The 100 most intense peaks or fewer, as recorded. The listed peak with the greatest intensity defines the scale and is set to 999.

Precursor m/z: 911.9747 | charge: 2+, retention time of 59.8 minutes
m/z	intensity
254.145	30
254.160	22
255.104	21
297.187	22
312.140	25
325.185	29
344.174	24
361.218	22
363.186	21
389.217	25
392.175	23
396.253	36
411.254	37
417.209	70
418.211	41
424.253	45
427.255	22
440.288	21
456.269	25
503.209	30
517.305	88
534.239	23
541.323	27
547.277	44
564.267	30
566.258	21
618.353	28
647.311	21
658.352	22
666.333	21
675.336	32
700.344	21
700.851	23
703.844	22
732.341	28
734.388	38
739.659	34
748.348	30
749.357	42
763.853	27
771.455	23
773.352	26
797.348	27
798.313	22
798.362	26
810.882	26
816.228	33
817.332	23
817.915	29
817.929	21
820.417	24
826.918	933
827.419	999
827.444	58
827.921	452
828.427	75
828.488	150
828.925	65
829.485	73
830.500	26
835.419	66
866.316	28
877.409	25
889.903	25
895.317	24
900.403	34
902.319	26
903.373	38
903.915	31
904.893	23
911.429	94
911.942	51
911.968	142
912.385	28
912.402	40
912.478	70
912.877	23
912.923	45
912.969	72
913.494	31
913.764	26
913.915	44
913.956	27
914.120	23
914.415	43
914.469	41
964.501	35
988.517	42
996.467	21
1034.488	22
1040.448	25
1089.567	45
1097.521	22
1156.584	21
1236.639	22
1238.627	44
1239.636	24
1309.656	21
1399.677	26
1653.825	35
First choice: AVPGVYFTC(+57.02)PLTGATLR
Conf.: 99%
Modified residues: carbamidomethylation on C9
Precursor mass error: -5.4 ppm
Intensity explained: 59%
Cleavages seen: 9 of 16
Precursor neutral mass: 1821.935 Da
Peptide ends: one end was not made by the enzyme
Peak assignments: 325.185 (b(4)) | 417.209 (int(PGVY)) | 418.211 (int(PGVY) 13C) | 424.253 (b(5)) | 517.305 (y(5)) | 618.353 (y(6)) | 700.344 (y(12)++) | 700.851 (y(12)++ 13C) | 734.388 (b(7)) | 817.915 (y(15)-H2O++) | 826.918 (y(15)++) | 827.419 (y(15)++ 13C) | 827.921 (y(15)++ 13C2) | 828.427 (y(15)++ 13C3) | 828.488 (y(8)) | 829.485 (y(8) 13C) | 835.419 (b(8)) | 911.968 (precursor++) | 988.517 (y(9)) | 1089.567 (y(10)) | 1236.639 (y(11)) | 1399.677 (y(12))

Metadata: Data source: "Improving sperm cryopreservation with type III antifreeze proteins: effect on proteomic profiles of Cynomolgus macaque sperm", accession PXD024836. The study asks how antifreeze protein III (AFP III) protects cynomolgus macaque sperm during cryopreservation. Sperm proteomes of three groups were compared: fresh sperm, sperm frozen-thawed without AFP III, and sperm frozen-thawed with 0.1 µg/ml AFP III. Sample conditions: organism: Macaca fascicularis; material: sperm. Protein cleavage by trypsin. Instrument | timsTOF Pro.